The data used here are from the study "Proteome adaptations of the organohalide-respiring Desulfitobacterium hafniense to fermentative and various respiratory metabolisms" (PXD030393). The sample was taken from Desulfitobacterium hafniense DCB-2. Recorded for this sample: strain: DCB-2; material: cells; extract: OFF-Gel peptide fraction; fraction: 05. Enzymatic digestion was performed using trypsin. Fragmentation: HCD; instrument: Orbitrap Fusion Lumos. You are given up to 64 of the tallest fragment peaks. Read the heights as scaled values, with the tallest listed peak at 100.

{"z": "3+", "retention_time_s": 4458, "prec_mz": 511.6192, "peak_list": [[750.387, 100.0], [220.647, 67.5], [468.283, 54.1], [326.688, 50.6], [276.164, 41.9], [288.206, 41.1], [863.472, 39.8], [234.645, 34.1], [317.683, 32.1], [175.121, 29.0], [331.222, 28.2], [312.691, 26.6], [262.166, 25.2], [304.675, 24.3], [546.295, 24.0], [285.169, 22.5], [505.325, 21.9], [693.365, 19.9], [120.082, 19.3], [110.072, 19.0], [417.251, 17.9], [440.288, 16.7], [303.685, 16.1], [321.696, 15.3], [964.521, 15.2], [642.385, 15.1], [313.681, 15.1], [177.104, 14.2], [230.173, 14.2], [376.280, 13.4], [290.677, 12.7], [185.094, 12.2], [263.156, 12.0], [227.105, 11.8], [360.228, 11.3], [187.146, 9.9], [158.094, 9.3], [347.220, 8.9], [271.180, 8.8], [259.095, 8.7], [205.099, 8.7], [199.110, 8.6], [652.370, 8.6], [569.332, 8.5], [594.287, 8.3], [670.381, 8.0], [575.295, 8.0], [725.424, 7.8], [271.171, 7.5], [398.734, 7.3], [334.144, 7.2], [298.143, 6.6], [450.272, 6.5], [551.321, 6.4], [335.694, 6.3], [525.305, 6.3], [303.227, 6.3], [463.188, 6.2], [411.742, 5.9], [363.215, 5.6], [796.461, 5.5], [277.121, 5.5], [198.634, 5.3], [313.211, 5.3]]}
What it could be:
1. [+229.1629]-THTTLGFEELR: 0.99
Mods: a TMT 6/10/11-plex tag on the N-terminus
Precursor mass error: +10.4 ppm
Share of listed intensity explained: 63%
Bonds covered: 10 of 10
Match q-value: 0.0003
Protein: Metal dependent phosphohydrolase (Dhaf_3058, B8G020)
Species: Desulfitobacterium hafniense
Neutral mass: 1531.836 Da
Assigned peaks:
imm H: 110.072
imm F: 120.082
y1-17: 158.094
y1: 175.121
internal GF-28: 177.104
internal GF: 205.099
tag ion: 230.173
b2^2: 234.645
internal EE: 259.095
y2-17: 271.180
b3-18^2: 276.164
internal FE: 277.121
b3^2: 285.169
y2: 288.206
a1: 303.227
b4-18^2: 326.688
b1: 331.222
internal GFE: 334.144
b4^2: 335.694
b6-18^2: 411.742
y3: 417.251
a2: 440.288
b2-18: 450.272
internal GFEE: 463.188
b2: 468.283
y4: 546.295
b3-18: 551.321
b3: 569.332
a4: 642.385
b4-18: 652.370
b4: 670.381
y5: 693.365
y6: 750.387
y7: 863.472
y8: 964.521